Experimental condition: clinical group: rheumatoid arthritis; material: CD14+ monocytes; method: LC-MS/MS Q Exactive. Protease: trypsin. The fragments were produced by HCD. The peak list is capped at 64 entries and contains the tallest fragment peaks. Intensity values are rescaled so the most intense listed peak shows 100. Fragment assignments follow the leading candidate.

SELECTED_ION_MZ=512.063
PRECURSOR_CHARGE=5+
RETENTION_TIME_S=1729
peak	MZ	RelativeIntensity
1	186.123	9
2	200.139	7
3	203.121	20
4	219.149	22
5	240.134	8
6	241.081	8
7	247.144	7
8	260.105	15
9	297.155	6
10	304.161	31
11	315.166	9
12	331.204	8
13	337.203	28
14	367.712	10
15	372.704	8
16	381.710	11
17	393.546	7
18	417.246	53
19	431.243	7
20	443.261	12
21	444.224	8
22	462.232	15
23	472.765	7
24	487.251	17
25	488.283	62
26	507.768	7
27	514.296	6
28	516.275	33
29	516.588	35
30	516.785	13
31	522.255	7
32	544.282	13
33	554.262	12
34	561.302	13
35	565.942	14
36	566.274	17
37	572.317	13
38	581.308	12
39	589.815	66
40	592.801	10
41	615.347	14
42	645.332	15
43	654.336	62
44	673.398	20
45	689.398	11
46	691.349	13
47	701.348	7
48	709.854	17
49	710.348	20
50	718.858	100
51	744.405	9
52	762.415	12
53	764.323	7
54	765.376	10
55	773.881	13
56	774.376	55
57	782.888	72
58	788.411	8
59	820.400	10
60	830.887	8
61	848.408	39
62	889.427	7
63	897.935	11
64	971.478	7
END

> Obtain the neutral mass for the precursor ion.
That works out to 2555.279 Da: (m/z − 1.00728) × 5.

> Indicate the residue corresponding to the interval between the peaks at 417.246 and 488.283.
It works out to 71.037, which fits alanine (A) (residue mass 71.037).

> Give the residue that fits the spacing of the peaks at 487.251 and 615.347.
It works out to 128.096, which fits lysine (K) (residue mass 128.095).

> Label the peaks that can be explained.
186.123: int KG | 200.139: int AK | 219.149: int FV-CO | 247.144: int FV | 260.105: int MQ | 297.155: int KGE-H2O | 304.161: y2 | 315.166: int KGE | 337.203: y6++ | 372.704: b7-H2O++ | 381.710: b7++ | 393.546: y10+++ | 417.246: y3 | 431.243: b8++ | 443.261: int KGEK | 462.232: int GEKF | 472.765: y8++ | 487.251: b5 | 488.283: y4 | 507.768: y9-NH3++ | 516.275: y9++ | 522.255: y13+++ | 565.942: y14+++ | 566.274: y14+++ isotope | 581.308: y10-NH3++ | 589.815: y10++ | 615.347: b6 | 645.332: y11-H2O++ | 654.336: y11++ | 673.398: y6 | 709.854: y12-H2O++ | 710.348: y12-NH3++ | 718.858: y12++ | 744.405: b7-H2O | 762.415: b7 | 773.881: y13-H2O++ | 774.376: y13-NH3++ | 782.888: y13++ | 848.408: y14++ | 889.427: y15-NH3++ | 897.935: y15++ | 971.478: y16++

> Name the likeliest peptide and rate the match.
TAKGEKFVMQEEFSRDGKALER 99%

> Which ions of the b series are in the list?
b5, b6, b7 and b8.

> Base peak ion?
What appears at m/z 718.858 is y12++, namely the last 12 residues (EEFSRDGKALER), charge 2+.